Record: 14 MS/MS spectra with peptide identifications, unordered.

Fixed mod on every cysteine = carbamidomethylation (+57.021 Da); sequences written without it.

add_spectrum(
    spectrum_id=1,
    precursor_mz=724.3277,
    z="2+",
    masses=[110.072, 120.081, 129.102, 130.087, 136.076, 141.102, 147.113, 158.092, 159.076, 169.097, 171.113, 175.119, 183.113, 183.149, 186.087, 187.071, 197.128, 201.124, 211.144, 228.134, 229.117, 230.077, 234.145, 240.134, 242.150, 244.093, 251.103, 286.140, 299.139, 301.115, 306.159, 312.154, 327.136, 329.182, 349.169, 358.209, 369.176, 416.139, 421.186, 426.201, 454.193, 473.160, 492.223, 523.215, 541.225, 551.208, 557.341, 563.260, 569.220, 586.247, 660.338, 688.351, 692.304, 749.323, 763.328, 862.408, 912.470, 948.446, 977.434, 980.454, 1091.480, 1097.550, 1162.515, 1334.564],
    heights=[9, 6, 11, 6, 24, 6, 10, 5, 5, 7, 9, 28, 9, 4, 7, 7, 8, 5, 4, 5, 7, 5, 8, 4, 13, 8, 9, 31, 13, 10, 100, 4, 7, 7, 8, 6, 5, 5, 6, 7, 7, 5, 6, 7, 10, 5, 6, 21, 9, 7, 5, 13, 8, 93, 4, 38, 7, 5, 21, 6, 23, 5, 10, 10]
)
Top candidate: IGDANDIGEAADMR
Posterior probability: 99%
Modified residues: none
Chemical formula: C57H94N18O24S
Error: -0.0 ppm
Intensity explained: 64%
Bonds covered: 13 of 13
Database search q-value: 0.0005
Marked peaks: 306.159 y2+, 749.323 y7+, 862.408 y8+, 286.140 b3+, 175.119 y1+, 1091.480 y10+, 563.260 y5+, 977.434 y9+, 301.115 int. DAN, 1162.515 y11+, 1334.564 y13+, 171.113 b2+, 569.220 b6-NH3+, 692.304 y6+, 244.093 int. GDA, 586.247 b6+, 454.193 b5-NH3+, 187.071 int. DA, 229.117 int. DI, 186.087 int. AN, 492.223 y4+, 421.186 y3+, 158.092 y1-NH3+, 201.124 int. DI-CO, 230.077 int. ND, 159.076 int. DA-CO, 416.139 int. DAND

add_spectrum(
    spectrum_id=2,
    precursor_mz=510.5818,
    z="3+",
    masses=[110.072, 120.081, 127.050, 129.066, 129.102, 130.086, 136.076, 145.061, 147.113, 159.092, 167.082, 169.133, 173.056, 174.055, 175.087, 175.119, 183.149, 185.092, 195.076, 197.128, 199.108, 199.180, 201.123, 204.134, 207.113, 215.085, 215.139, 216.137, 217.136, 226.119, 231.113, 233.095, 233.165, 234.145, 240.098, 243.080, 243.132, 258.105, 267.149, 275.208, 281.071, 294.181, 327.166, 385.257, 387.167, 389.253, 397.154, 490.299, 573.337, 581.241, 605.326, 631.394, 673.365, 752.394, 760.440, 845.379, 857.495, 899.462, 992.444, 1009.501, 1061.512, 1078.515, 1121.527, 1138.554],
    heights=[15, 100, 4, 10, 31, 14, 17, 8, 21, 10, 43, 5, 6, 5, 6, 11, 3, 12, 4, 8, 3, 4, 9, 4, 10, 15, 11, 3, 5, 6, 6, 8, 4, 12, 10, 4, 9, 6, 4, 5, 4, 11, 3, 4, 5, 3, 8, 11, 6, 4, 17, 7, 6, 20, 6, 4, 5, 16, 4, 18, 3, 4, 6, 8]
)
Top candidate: EMLEQFFDTNKK
Posterior probability: 99%
Modified residues: none
Chemical formula: C68H104N16O22S
Error: +0.3 ppm
Intensity explained: 42%
Bonds covered: 7 of 11
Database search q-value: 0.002
Marked peaks: 120.081 F immonium, 129.102 y1-H2O+, 147.113 y1+, 752.394 y6+, 1009.501 y8-H2O+, 605.326 y5+, 899.462 y7+, 130.086 y1-NH3+, 490.299 y4+, 1138.554 y9-H2O+, 233.095 a2+, 275.208 y2+, 243.080 b2-H2O+, 389.253 y3+

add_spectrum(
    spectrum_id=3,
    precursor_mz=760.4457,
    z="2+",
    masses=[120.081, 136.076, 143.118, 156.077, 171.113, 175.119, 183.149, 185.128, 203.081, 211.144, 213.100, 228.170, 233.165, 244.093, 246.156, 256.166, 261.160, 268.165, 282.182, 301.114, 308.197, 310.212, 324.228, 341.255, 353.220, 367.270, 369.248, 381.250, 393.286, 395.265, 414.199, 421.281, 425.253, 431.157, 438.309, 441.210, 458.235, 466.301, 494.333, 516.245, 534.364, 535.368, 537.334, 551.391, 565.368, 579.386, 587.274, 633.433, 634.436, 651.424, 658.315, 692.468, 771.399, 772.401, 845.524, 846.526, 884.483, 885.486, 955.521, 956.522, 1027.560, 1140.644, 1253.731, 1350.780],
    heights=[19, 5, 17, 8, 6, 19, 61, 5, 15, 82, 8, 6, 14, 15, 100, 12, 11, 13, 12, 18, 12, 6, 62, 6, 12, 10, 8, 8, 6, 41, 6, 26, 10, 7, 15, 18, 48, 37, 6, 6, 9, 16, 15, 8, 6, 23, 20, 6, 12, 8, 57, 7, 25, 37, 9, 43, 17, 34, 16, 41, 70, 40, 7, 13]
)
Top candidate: AVPLLAALIAEPDAR
Posterior probability: 99%
Modified residues: none
Chemical formula: C69H118N18O20
Error: -0.1 ppm
Intensity explained: 42%
Bonds covered: 12 of 14
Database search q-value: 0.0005
Protein's organism: Spodoptera frugiperda
Marked peaks: 246.156 y2+, 324.228 int. PLL, 658.315 y6+, 458.235 y4+, 395.265 int. PLLA, 466.301 int. PLLAA, 771.399 y7+, 579.386 int. PLLAAL, 587.274 y5+, 175.119 y1+, 441.210 y4-NH3+, 884.483 y8+, 143.118 a2+, 955.521 y9+, 268.165 b3+, 256.166 int. LAA, 369.248 int. LLAA, 381.250 b4+, 494.333 b5+, 171.113 b2+, 565.368 b6+, 310.212 int. VPL

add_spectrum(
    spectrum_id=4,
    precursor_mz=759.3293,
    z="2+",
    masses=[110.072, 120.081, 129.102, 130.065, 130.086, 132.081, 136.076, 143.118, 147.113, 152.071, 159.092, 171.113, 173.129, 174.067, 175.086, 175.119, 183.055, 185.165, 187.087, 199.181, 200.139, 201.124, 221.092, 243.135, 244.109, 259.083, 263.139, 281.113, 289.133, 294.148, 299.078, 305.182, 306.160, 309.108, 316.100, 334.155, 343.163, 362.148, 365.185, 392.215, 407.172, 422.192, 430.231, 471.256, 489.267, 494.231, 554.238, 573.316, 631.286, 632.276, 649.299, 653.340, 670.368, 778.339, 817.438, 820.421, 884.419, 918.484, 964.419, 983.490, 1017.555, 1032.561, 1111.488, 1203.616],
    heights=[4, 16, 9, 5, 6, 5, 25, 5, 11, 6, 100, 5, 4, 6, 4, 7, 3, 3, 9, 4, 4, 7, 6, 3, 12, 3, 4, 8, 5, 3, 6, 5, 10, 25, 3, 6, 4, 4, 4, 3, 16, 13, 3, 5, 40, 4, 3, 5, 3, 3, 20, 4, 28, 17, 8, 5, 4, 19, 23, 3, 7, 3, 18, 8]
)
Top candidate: YGWFWECPSGTK
Posterior probability: 99%
Modified residues: only the fixed ones
Chemical formula: C72H92N16O19S
Error: -0.3 ppm
Intensity explained: 58%
Bonds covered: 9 of 11
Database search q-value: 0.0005
Marked peaks: 159.092 W immonium, 489.267 y5+, 136.076 Y immonium, 964.419 y8+, 649.299 y6+, 1111.488 y9+, 778.339 y7+, 407.172 b3+, 120.081 F immonium, 244.109 int. GW, 147.113 y1+, 306.160 int. WF-CO, 129.102 y1-H2O+, 334.155 int. WF, 221.092 b2+, 130.086 y1-NH3+, 471.256 y5-H2O+, 305.182 y3+, 343.163 int. PSGT, 554.238 b4+, 631.286 y6-H2O+, 632.276 y6-NH3+, 392.215 y4+

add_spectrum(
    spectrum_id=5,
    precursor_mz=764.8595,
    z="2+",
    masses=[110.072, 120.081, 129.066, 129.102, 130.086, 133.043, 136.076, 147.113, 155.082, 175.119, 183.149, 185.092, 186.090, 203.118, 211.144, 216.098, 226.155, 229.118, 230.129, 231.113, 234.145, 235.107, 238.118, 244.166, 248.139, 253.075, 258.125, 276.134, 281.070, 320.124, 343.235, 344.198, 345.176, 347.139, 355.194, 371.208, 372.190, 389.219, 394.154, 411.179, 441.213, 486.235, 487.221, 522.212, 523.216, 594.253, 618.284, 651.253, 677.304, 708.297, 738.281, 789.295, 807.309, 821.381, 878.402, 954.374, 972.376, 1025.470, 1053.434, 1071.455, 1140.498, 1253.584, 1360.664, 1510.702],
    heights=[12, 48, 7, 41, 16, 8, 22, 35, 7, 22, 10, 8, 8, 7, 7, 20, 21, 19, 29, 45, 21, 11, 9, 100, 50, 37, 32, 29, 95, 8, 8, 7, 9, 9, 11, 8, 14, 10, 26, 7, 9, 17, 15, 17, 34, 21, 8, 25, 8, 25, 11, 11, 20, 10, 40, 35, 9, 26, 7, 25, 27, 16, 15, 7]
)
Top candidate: QFIDFGLNACESK
Posterior probability: 99%
Modified residues: only the fixed ones
Chemical formula: C67H101N17O22S
Error: +1.1 ppm
Intensity explained: 43%
Bonds covered: 10 of 12
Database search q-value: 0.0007
Protein's organism: Spodoptera frugiperda
Marked peaks: 248.139 a2+, 120.081 F immonium, 129.102 y1-H2O+, 878.402 y8+, 147.113 y1+, 523.216 y4+, 258.125 b2-H2O+, 276.134 b2+, 1140.498 y10+, 1025.470 y9+, 708.297 y6+, 234.145 y2+, 594.253 y5+, 486.235 b4-H2O+, 1253.584 y11+, 130.086 y1-NH3+, 487.221 b4-NH3+, 372.190 b3-NH3+, 821.381 y7+, 389.219 b3+, 345.176 y3-H2O+, 320.124 int. DFG, 133.043 C(cam) immonium, 618.284 y11-H2O++, 371.208 b3-H2O+

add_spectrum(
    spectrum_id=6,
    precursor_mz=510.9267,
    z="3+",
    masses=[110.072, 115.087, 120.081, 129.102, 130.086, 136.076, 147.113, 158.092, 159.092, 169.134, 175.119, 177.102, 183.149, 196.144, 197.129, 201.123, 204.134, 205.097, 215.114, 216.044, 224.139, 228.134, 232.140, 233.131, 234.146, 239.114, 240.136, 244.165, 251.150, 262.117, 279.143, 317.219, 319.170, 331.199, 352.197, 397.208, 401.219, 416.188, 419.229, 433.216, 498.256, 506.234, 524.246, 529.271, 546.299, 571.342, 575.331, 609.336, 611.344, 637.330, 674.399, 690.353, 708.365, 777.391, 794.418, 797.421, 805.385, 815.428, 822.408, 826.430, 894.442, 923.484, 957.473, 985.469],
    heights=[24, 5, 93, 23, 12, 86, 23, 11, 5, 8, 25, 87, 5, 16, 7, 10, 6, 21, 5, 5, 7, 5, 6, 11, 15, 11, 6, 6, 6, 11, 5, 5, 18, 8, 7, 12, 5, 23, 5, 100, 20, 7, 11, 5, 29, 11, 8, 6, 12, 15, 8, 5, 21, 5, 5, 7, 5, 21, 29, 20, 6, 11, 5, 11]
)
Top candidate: DGLTHLANYLNSGR
Posterior probability: 99%
Modified residues: none
Chemical formula: C65H103N21O22
Error: -0.3 ppm
Intensity explained: 47%
Bonds covered: 9 of 13
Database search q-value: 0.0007
Marked peaks: 433.216 y4+, 136.076 Y immonium, 546.299 y5+, 822.408 b8+, 175.119 y1+, 110.072 H immonium, 416.188 y4-NH3+, 708.365 b7+, 319.170 y3+, 637.330 b6+, 985.469 b9+, 158.092 y1-NH3+, 239.114 int. TH, 524.246 b5+, 506.234 b5-H2O+, 352.197 int. LTH, 609.336 a6+, 232.140 y2+, 251.150 int. HL, 894.442 y8+, 794.418 a8+, 228.134 int. LN, 215.114 y2-NH3+, 957.473 a9+, 805.385 b8-NH3+, 690.353 b7-H2O+, 529.271 y5-NH3+

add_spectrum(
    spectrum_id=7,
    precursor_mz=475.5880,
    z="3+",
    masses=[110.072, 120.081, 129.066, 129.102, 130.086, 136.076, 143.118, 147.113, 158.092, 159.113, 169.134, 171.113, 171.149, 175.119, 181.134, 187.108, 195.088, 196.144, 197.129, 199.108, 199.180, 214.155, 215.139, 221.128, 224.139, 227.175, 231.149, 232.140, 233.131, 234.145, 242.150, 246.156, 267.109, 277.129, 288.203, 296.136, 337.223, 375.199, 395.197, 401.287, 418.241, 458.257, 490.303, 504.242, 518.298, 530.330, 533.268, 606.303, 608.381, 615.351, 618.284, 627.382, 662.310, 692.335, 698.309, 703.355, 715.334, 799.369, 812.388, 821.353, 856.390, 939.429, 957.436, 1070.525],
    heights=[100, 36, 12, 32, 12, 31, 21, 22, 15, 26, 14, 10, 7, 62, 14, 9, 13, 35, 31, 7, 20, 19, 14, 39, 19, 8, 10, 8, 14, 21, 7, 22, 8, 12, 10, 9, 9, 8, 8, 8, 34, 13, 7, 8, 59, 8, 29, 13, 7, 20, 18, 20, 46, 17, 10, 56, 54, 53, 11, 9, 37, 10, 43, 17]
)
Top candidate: QLLLTGHEDGSVR
Posterior probability: 99%
Modified residues: none
Chemical formula: C60H101N19O21
Error: +0.2 ppm
Intensity explained: 37%
Bonds covered: 9 of 12
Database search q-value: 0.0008
Marked peaks: 110.072 H immonium, 175.119 y1+, 799.369 y7+, 662.310 y6+, 957.436 y9+, 856.390 y8+, 418.241 y4+, 533.268 y5+, 224.139 b2-H2O+, 214.155 a2+, 1070.525 y10+, 158.092 y1-NH3+, 939.429 y9-H2O+, 337.223 b3-H2O+, 296.136 int. TGH, 242.150 b2+, 608.381 b6-H2O+

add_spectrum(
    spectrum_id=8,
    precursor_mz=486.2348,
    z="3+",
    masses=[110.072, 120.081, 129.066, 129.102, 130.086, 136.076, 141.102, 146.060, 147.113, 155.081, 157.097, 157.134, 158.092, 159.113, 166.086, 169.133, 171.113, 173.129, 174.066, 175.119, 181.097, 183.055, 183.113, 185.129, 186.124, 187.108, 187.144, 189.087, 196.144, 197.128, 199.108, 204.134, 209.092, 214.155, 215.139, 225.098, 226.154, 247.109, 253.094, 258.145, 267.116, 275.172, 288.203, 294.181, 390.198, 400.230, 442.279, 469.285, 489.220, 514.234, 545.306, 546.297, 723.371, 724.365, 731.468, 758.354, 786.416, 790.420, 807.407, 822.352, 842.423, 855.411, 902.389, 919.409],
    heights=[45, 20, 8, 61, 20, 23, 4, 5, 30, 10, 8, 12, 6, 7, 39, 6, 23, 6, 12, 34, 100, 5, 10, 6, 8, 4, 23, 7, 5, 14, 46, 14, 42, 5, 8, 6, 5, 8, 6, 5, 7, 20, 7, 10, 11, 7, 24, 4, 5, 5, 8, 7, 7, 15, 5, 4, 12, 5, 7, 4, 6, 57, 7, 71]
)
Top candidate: EPPTIPGNHM[+15.9949]YGK
Posterior probability: 90%
Modified residues: oxidation on M10
Chemical formula: C64H97N17O20S
Error: +0.6 ppm
Intensity explained: 43%
Bonds covered: 5 of 12
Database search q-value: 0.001
Marked peaks: 919.409 y8+, 129.102 y1-H2O+, 855.411 y8-CH4SO+, 199.108 a2+, 110.072 H immonium, 209.092 b2-H2O+, 147.113 y1+, 136.076 Y immonium, 130.086 y1-NH3+, 204.134 y2+, 186.124 y2-H2O+, 902.389 y8-NH3+, 514.234 y4+, 187.108 y2-NH3+, 758.354 y7-CH4SO+, 822.352 y7+

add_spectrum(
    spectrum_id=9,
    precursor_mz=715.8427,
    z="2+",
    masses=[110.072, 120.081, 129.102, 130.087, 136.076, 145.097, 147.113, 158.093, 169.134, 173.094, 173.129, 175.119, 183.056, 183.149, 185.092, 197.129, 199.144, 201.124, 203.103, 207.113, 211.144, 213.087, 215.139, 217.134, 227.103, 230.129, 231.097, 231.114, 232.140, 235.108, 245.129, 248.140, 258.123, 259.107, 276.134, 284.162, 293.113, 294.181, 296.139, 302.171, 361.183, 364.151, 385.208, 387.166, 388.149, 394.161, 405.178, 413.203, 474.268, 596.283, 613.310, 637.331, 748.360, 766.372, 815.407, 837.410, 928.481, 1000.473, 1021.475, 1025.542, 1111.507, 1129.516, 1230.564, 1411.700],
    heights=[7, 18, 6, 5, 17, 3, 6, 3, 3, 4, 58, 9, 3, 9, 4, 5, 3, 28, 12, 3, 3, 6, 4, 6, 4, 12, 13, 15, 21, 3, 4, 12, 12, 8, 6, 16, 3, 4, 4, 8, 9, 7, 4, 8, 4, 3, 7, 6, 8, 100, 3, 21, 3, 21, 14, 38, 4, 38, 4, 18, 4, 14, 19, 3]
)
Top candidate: SLTEYAEYIEGR
Posterior probability: 99%
Modified residues: none
Chemical formula: C63H95N15O23
Error: -1.2 ppm
Intensity explained: 55%
Bonds covered: 10 of 11
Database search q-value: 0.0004
Marked peaks: 173.129 a2+, 837.410 y7+, 1000.473 y8+, 201.124 b2+, 637.331 y5+, 232.140 y2+, 766.372 y6+, 1230.564 y10+, 136.076 Y immonium, 284.162 b3-H2O+, 1129.516 y9+, 231.097 int. TE, 203.103 int. TE-CO, 361.183 y3+, 175.119 y1+, 474.268 y4+, 302.171 b3+, 364.151 int. EYA, 413.203 b4-H2O+, 213.087 int. TE-H2O, 197.129 int. LT-H2O, 215.139 int. LT, 1111.507 y9-H2O+, 235.108 int. YA, 748.360 y6-H2O+, 293.113 int. EY, 394.161 int. TEY, 158.093 y1-NH3+, 207.113 int. YA-CO

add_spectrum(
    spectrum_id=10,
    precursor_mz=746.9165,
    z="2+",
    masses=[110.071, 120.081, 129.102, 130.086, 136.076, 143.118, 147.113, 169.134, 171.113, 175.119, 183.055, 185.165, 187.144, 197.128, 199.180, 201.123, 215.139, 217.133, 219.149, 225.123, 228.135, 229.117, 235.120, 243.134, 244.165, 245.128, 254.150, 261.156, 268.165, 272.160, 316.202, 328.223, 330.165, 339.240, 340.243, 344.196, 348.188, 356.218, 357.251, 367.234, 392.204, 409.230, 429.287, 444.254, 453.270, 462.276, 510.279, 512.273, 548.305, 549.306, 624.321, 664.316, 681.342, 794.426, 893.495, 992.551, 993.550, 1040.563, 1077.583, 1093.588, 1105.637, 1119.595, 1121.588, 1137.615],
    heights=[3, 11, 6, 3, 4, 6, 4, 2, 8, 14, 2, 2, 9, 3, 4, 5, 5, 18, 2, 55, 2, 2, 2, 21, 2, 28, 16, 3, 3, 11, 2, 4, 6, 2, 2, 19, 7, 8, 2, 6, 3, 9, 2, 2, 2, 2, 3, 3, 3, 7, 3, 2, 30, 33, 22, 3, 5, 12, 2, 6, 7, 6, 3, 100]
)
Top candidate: [+42.0106]-SLLPFVLGNTPHR
Posterior probability: 99%
Modified residues: acetylation on the N-terminus
Chemical formula: C69H109N19O18
Error: -0.9 ppm
Intensity explained: 74%
Bonds covered: 10 of 12
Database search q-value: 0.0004
Marked peaks: 1137.615 y10+, 225.123 b2-H2O+, 794.426 y7+, 681.342 y6+, 245.128 int. PF, 893.495 y8+, 243.134 b2+, 344.196 int. PFV, 217.133 int. PF-CO, 175.119 y1+, 1040.563 y9+, 120.081 F immonium, 409.230 y3+, 356.218 b3+, 171.113 int. LG, 143.118 int. LG-CO, 1119.595 y10-H2O+, 215.139 a2+, 328.223 a3+, 510.279 y4+, 110.071 H immonium, 624.321 y5+, 392.204 y3-NH3+, 512.273 y9-NH3++, 453.270 b4+, 664.316 y6-NH3+, 235.120 int. PH

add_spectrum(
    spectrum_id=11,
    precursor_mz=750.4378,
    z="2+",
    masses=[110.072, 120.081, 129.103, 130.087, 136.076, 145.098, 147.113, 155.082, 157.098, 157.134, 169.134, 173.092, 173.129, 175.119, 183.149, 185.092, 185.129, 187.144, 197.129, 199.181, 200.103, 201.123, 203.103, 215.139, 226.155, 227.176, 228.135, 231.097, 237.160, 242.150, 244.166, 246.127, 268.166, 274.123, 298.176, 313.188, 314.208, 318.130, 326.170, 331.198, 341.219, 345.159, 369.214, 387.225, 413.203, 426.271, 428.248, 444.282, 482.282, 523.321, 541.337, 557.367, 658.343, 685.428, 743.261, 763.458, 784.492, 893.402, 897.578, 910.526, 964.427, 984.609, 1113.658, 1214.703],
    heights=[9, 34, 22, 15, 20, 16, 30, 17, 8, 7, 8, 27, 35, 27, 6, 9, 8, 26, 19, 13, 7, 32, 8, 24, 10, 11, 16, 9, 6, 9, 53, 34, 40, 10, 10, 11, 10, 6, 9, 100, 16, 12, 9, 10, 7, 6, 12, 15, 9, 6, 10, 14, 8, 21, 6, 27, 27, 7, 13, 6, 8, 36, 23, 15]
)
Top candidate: ATLTESLVQILSPK
Posterior probability: 99%
Modified residues: none
Chemical formula: C67H118N16O22
Error: +0.3 ppm
Intensity explained: 73%
Bonds covered: 12 of 13
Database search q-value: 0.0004
Marked peaks: 331.198 y3+, 244.166 y2+, 268.166 b3-H2O+, 984.609 y9+, 173.129 int. SL-CO, 201.123 int. SL, 147.113 y1+, 173.092 b2+, 784.492 y7+, 187.144 int. TL-CO, 215.139 int. TL, 1113.658 y10+, 129.103 y1-H2O+, 685.428 y6+, 197.129 int. TL-H2O, 155.082 b2-H2O+, 228.135 int. VQ, 145.098 a2+, 341.219 int. LVQ, 130.087 y1-NH3+, 444.282 y4+, 1214.703 y11+, 557.367 y5+, 897.578 y8+, 199.181 int. IL-CO, 428.248 int. SLVQ, 227.176 int. IL, 313.188 y3-H2O+, 314.208 int. ILS, 226.155 y2-H2O+, 298.176 int. LSP, 387.225 b4+, 185.092 int. SP, 369.214 b4-H2O+, 242.150 int. QI, 231.097 int. TE, 203.103 int. TE-CO, 157.098 int. SP-CO, 426.271 y4-H2O+, 318.130 int. TES

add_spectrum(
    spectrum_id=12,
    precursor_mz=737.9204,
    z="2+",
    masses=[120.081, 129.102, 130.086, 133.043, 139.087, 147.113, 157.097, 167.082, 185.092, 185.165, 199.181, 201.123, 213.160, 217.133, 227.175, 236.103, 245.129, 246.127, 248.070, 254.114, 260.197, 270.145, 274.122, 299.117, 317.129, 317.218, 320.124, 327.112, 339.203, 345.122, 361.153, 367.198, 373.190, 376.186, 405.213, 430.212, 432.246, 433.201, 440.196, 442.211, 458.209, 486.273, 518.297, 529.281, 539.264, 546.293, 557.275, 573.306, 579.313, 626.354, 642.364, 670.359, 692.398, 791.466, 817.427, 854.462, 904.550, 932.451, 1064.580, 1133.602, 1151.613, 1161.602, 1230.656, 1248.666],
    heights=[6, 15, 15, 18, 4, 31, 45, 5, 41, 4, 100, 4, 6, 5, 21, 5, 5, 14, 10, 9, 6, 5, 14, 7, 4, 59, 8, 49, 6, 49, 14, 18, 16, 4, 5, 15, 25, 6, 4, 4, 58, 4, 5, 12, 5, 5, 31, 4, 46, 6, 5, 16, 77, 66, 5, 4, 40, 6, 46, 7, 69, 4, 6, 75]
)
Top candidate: LLPSCLVLFDGLK
Posterior probability: 99%
Modified residues: only the fixed ones
Chemical formula: C69H115N15O18S
Error: -0.2 ppm
Intensity explained: 87%
Bonds covered: 11 of 12
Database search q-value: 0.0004
Marked peaks: 199.181 a2+, 692.398 y6+, 1248.666 y11+, 1151.613 y10+, 791.466 y7+, 317.218 y3+, 458.209 int. LPSC, 327.112 int. PSC-H2O, 345.122 int. PSC, 579.313 y5+, 1064.580 y9+, 157.097 int. PS-CO, 185.092 int. PS, 904.550 y8+, 147.113 y1+, 557.275 int. PSCLV, 432.246 y4+, 227.175 b2+, 133.043 C(cam) immonium, 373.190 int. CLV, 670.359 int. PSCLVL, 129.102 y1-H2O+, 130.086 y1-NH3+, 246.127 int. CL-CO, 361.153 int. SCL, 274.122 int. CL, 248.070 int. SC, 320.124 int. FDG, 1133.602 y10-H2O+, 213.160 int. LV, 1230.656 y11-H2O+, 260.197 y2+, 120.081 F immonium, 167.082 int. PS-H2O, 486.273 int. CLVL, 376.186 int. LFD, 185.165 int. LV-CO

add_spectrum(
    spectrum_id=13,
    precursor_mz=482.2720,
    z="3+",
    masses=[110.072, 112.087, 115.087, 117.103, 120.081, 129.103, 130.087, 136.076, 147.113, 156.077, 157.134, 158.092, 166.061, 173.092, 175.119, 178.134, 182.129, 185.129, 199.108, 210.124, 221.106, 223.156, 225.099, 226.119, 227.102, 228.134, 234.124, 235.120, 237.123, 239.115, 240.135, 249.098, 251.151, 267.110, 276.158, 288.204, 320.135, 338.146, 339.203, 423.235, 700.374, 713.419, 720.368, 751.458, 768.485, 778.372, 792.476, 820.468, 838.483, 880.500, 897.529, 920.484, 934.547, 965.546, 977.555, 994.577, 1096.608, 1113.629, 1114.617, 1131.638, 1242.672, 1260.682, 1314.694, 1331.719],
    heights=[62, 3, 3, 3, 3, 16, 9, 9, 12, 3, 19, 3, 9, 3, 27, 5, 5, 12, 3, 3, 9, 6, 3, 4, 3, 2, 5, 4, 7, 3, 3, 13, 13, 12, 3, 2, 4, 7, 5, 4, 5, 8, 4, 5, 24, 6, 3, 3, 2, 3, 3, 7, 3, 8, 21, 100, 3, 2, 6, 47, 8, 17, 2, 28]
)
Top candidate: LAEHPENRPLIR
Posterior probability: 99%
Modified residues: none
Chemical formula: C63H105N21O18
Error: -0.3 ppm
Intensity explained: 70%
Bonds covered: 8 of 11
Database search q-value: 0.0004
Marked peaks: 994.577 y8+, 110.072 H immonium, 1131.638 y9+, 1331.719 y11+, 175.119 y1+, 768.485 y6+, 977.555 y8-NH3+, 157.134 a2+, 1260.682 y10+, 249.098 int. EH-H2O, 267.110 int. EH, 185.129 b2+, 1242.672 y10-H2O+, 338.146 int. AEH, 1114.617 y9-NH3+, 751.458 y6-NH3+, 235.120 int. HP, 226.119 b4++, 320.135 int. AEH-H2O, 880.500 y7-NH3+, 158.092 y1-NH3+, 239.115 int. EH-CO, 897.529 y7+, 227.102 int. PE, 199.108 int. PE-CO, 112.087 R-NH3 immonium, 1113.629 y9-H2O+, 1314.694 y11-NH3+, 288.204 y2+

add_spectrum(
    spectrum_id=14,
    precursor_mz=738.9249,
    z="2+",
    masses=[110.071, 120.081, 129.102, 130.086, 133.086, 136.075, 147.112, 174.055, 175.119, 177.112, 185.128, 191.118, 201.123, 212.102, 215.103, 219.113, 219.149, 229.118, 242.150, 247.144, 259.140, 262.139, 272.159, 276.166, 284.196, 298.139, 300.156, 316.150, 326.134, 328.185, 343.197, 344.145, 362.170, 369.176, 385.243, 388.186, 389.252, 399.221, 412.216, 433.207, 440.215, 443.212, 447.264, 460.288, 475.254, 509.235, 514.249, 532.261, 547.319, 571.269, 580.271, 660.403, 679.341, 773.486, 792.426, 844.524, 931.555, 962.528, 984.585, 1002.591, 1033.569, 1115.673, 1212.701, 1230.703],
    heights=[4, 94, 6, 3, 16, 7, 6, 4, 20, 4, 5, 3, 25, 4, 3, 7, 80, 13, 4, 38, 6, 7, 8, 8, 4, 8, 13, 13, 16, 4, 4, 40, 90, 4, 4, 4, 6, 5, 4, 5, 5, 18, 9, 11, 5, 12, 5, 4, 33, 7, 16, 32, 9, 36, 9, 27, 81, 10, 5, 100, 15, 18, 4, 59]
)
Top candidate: FVDIASALLSAITR
Posterior probability: 99%
Modified residues: none
Chemical formula: C67H113N17O20
Error: +0.3 ppm
Intensity explained: 74%
Bonds covered: 12 of 13
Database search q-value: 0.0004
Marked peaks: 1002.591 y10+, 120.081 F immonium, 362.170 b3+, 931.555 y9+, 219.149 a2+, 1230.703 y12+, 247.144 b2+, 773.486 y7+, 547.319 y5+, 660.403 y6+, 844.524 y8+, 201.123 int. LS, 175.119 y1+, 1115.673 y11+, 229.118 int. DI, 300.156 int. DIA, 460.288 y4+, 272.159 int. IAS, 276.166 y2+, 259.140 y2-NH3+, 389.252 y3+, 185.128 int. IA, 984.585 y10-H2O+, 399.221 int. VDIA, 475.254 b4+, 343.197 int. IASA, 328.185 int. VDI, 385.243 int. SALL, 1212.701 y12-H2O+, 215.103 int. VD

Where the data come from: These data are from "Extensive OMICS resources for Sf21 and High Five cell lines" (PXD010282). The study's record names Spodoptera frugiperda and Trichoplusia ni. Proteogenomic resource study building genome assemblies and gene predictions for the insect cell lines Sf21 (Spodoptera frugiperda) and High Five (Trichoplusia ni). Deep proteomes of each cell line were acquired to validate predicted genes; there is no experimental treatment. Digestion protease: trypsin. Fragment peaks have been charge-reduced to 1+ wherever their charge could be determined.